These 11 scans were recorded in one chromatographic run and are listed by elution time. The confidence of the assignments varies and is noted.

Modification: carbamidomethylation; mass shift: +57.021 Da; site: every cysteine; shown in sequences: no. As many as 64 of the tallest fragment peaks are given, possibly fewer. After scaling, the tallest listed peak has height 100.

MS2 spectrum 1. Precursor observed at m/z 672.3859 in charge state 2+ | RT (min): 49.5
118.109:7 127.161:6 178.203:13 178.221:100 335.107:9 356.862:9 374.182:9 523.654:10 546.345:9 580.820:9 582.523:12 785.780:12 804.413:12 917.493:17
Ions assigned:
y7	804.413
y8 +I	917.493
Peptide matches:
- AIK(gg)IEQASLTR 60%
- none of these 40%
Measured neutral mass: 1342.757 Da

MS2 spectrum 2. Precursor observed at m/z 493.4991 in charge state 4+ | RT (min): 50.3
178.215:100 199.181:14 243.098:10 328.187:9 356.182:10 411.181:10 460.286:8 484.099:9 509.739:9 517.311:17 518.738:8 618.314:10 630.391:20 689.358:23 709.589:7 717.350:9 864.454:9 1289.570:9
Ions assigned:
y4	618.314
y5 +A	689.358
b3 +CLH	411.181
b9^2	518.738
b9-18^2	509.739
Peptide matches:
- CLHPLANETFVAK(gg)DNK 85%
- none of these 15%
Modified residues: a diglycine remnant of ubiquitin on K13
Measured neutral mass: 1969.967 Da

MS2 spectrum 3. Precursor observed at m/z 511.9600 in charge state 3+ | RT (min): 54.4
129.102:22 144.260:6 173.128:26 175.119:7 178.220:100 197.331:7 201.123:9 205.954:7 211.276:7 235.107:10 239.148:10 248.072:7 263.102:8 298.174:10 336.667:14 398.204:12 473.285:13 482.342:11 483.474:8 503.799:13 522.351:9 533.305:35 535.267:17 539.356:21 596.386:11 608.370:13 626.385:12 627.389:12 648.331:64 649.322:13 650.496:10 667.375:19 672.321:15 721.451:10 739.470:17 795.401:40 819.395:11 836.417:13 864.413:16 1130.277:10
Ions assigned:
y4	533.305
y5 +D	648.331
y6 +F	795.401
y6^2	398.204
y11^2	667.375
b2 +TV	201.123
b5 +KPL	539.356
b6 +S	626.385
b7 +L	739.470
y1-18	129.102
b6-18	608.370
a2	173.128
internal FD-28	235.107
internal FD	263.102
internal PLS	298.174
Peptide matches:
- TVKPLSLFDSK(gg)GK 80%
- TVKPLSLFDSKGK(gg) 15%
Localization is not certain.
Measured neutral mass: 1532.858 Da
Likely also present: VRPGFCFHLCSR [z=3] - y1 175.119, y4 535.267, y5 672.321, y6 819.395, b7 864.413

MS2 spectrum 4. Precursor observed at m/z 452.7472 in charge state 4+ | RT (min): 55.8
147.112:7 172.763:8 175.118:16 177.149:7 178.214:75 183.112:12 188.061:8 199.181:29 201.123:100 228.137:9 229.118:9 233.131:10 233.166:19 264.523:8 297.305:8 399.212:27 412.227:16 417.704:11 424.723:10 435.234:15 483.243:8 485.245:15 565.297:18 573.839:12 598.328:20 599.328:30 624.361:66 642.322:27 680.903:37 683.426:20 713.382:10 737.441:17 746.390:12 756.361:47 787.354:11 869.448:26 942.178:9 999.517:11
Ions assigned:
y1 +K	147.112
y4 +GHA	412.227
y6 +TE	642.322
y7 +N	756.361
y8 +L	869.448
y8^2	435.234
b2 +DI	229.118
a2	201.123
internal K(gg)AGN	485.245
Peptide matches:
- DIK(gg)AGNILLNTEGHAK 90%
Modified residues: a diglycine remnant of ubiquitin on K3
Measured neutral mass: 1806.960 Da

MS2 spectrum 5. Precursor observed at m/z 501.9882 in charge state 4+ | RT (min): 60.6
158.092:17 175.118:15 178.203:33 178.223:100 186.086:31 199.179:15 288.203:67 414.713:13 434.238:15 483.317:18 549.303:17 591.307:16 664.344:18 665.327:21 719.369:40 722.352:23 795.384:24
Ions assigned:
y1 +R	175.118
y2 +I	288.203
y9^2	664.344
y11^2 +FD	795.384
b2 +NA	186.086
a2	158.092
Peptide matches:
- NATEFDFEKDK(gg)YDIR 45%
- NATEFDFEK(gg)DKYDIR 40%
Localization is not certain.
Measured neutral mass: 2003.924 Da

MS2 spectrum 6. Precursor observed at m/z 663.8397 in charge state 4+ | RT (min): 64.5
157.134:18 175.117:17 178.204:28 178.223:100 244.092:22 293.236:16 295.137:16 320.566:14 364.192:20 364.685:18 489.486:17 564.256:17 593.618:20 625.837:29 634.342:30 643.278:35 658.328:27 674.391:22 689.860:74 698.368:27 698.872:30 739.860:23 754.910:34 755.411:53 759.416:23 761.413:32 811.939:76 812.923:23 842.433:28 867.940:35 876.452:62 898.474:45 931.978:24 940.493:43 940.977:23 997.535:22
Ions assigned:
y6	674.391
y7 +S	761.413
y8 +H	898.474
y11^2 +QLQ	634.342
y12^2 +Q	698.368
y13^2 +L	754.910
y14^2 +N	811.939
y15^2 +E	876.452
y16^2 +Q	940.493
b2 +QD	244.092
y11-17^2	625.837
y12-17^2	689.860
y15-17^2	867.940
y16-17^2	931.978
b5-17	643.278
b9-17^2	564.256
y12^2 13C	698.872
y13^2 13C	755.411
Peptide matches:
- QDSSK(gg)LQENLQQLQHSTNQLAK 90%
Modified residues: a diglycine remnant of ubiquitin on K5
Measured neutral mass: 2651.330 Da

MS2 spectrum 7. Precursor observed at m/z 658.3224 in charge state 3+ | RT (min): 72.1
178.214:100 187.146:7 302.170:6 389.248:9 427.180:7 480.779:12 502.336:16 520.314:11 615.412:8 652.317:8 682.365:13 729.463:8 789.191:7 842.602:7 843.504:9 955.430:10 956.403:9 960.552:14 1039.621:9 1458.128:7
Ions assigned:
y2 +K(gg)K	389.248
y3 +L	502.336
y4 +L	615.412
y5 +N	729.463
b5	652.317
b8 +STD	955.430
Peptide matches:
- IPFYMSTDCENLLK(gg)K 90%
Modified residues: a diglycine remnant of ubiquitin on K14
Measured neutral mass: 1971.945 Da

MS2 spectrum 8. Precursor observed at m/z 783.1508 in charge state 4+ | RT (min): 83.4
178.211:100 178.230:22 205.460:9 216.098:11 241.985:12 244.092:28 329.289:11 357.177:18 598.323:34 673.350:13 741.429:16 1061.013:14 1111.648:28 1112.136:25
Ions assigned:
b2 +NE	244.092
b3 +I	357.177
b5 +LQ	598.323
a2	216.098
Peptide matches:
- NEILQGK(gg)LSQLEEHLSQLQDNPPQEK 60%
- none of these 40%
Measured neutral mass: 3128.574 Da

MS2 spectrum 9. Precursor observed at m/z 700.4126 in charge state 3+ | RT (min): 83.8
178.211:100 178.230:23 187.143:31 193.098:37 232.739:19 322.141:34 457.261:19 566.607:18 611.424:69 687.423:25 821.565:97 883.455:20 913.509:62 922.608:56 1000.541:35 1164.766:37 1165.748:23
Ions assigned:
y5	611.424
y7 +PI	821.565
y8 +T	922.608
y9 +K(gg)	1164.766
b3 +GYT	322.141
a2	193.098
Peptide matches:
- GYTLATTQVK(gg)TPIPLLLR 90%
Modified residues: a diglycine remnant of ubiquitin on K10
Measured neutral mass: 2098.216 Da

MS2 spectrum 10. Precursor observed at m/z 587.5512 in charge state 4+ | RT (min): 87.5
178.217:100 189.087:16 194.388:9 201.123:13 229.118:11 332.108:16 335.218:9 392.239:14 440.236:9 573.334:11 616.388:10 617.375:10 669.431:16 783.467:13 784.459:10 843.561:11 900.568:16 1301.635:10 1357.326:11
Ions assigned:
y4	573.334
y6 +PL	783.467
y6^2	392.239
b3 +SED	332.108
a2	189.087
Peptide matches:
- SEDISKFDWLDLDPLSK(gg)PK 30%
- SEDISK(gg)FDWLDLDPLSKPK 20%
- SEDISKFDWLDLDPLSKPK(gg) 5%
- none of these 45%
Localization is not certain.
Measured neutral mass: 2346.176 Da

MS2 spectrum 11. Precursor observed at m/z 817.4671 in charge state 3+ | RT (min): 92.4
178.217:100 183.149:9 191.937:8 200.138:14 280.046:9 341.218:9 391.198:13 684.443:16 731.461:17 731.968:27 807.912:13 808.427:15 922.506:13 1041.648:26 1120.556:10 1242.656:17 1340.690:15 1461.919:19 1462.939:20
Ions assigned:
y5	684.443
y8 +PLF	1041.648
y12	1461.919
y12^2	731.461
b3 +NIL	341.218
a2	200.138
y12^2 13C	731.968
Peptide matches:
- NILSSQSMQPPIIPLFPVVK(gg)K 55%
- NILSSQSMQPPIIPLFPVVKK(gg) 5%
- none of these 40%
Localization is not certain.
Measured neutral mass: 2449.379 Da

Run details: The analysed material came from Homo sapiens. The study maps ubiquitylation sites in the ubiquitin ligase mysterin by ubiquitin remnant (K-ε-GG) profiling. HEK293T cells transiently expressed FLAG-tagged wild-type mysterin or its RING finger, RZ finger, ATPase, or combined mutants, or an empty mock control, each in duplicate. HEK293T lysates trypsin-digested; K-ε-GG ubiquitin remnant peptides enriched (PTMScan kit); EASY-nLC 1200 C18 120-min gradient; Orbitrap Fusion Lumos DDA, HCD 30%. The digesting enzyme was trypsin. Run on Orbitrap Fusion Lumos, fragmented with HCD.